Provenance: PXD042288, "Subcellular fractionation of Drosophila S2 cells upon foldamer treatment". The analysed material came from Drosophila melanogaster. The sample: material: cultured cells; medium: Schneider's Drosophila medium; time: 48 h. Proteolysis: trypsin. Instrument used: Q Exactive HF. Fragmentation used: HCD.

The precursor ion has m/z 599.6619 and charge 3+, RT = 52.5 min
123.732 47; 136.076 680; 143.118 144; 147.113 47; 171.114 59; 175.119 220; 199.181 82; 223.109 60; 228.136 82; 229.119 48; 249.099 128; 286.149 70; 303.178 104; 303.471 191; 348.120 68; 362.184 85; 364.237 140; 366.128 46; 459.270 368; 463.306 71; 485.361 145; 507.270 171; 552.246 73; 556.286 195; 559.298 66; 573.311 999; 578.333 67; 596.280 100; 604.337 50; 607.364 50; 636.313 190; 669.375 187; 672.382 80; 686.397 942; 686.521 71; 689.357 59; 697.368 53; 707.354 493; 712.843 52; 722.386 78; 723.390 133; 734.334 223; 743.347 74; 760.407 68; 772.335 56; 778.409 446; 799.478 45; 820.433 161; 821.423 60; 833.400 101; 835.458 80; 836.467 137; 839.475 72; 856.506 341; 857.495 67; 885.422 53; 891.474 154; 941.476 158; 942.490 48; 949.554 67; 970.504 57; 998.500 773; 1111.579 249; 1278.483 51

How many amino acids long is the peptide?
Length: 16 residues.

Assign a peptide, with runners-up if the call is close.
LLHVDEAYGILNGVQR [99%]

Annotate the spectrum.
573.311: y5+; 686.397: y6+; 998.500: b9+; 136.076: imm Y; 778.409: b7+; 459.270: y4+; 856.506: y8+; 1111.579: b10+; 175.119: y1+; 556.286: b10++; 669.375: y6-NH3+; 941.476: b8+; 143.118: internal GI-CO; 364.237: b3+; 303.178: y2+; 199.181: a2+; 228.136: internal LN; 839.475: y8-NH3+; 463.306: b4+; 286.149: y2-NH3+; 760.407: b7-H2O+; 578.333: b5+; 171.114: internal GI; 689.357: b6-H2O+; 970.504: a9+; 799.478: y7+

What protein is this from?
tRNA (cytidine(32)-2'-O)-methyltransferase (Trm7-32, Q9VEP1), residues 29 to 44.